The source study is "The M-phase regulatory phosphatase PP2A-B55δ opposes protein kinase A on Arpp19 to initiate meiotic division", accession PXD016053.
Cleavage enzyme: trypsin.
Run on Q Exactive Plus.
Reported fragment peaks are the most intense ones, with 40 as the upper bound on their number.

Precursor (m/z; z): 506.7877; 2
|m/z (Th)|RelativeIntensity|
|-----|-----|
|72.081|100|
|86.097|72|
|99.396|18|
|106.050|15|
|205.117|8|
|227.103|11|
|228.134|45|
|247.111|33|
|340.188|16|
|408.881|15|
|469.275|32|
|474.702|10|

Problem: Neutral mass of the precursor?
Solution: 1011.561 Da; that is (m/z − 1.00728) times 2.

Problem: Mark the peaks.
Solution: 72.081 immonium V, 86.097 immonium L/I, 228.134 b(2), 469.275 b(4), 340.188 internal PEL, 106.050 y(1), 227.103 internal PE, 205.117 y(2)

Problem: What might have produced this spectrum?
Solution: INIQPELVS (near certain)

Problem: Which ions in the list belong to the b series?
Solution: b2 and b4.

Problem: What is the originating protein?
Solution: Geranylgeranyl transferase type-2 subunit beta (XELAEV_18025075mg, A0A974D015), residues 330 to 338 (not unique: other genes encoding it, 2).

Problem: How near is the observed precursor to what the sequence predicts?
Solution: Calculated m/z: 506.7873; error: +0.8 ppm.

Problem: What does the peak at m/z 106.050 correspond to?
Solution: Identity of m/z 106.050: y(1) - the last residue (S), charge 1+.